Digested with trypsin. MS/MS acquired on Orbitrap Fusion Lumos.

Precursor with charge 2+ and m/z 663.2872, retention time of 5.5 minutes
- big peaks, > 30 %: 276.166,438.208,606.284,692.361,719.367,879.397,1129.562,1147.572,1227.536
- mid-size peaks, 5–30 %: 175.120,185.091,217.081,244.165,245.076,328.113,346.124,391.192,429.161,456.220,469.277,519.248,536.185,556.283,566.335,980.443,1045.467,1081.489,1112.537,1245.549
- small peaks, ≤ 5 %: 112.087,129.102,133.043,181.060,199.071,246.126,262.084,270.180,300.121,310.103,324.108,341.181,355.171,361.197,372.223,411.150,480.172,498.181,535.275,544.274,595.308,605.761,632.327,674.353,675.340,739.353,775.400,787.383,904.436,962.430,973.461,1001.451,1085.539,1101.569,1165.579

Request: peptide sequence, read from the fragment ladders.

With m/z 663.2872 and charge 2+, the precursor has a neutral mass of 1324.560 Da.

y series | from C-terminus | start H2O + H+ (19.018):
y1 175.120: +156.102 = R
y2 276.166: +101.046 = T
y3 391.192: +115.026 = D
y4 519.248: +128.056 = Q
y5 606.284: +87.036 = S
y6 719.367: +113.083 = L/I
y7 879.397: +160.030 = C(+57.02)
y8 980.443: +101.046 = T
y9 1081.489: +101.046 = T
Final y -> MH+: 244.08 = a gap consistent with D + E, or M(+15.99) + P

b ions in order from the N-terminus, measured from a proton (1.007):
b2 245.076: +244.069 = a gap consistent with D + E, or M(+15.99) + P
b3 346.124: +101.048 = T

What the steps support is [244.069]TTC(+57.02)LSQDTR; they leave the rest open. L stands for leucine or isoleucine, which have the same mass.

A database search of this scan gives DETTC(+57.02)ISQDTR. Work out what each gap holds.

DE accounts for the 244.069 gap (calc. 244.070).
Its calculated mass is 1324.557 Da, and the precursor gives 1324.560.

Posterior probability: 99%
Peak identities: y1 = 175.120; y2 = 276.166; y3 = 391.192; y4 = 519.248; y5 = 606.284; y6 = 719.367; y7 = 879.397; y8 = 980.443; y9 = 1081.489; b2 = 245.076; b3 = 346.124; y8-H2O = 962.430; b3-H2O = 328.113; b4-H2O = 429.161; a2 = 217.081; Imm-R-NH3 = 112.087; Imm-C(cam) = 133.043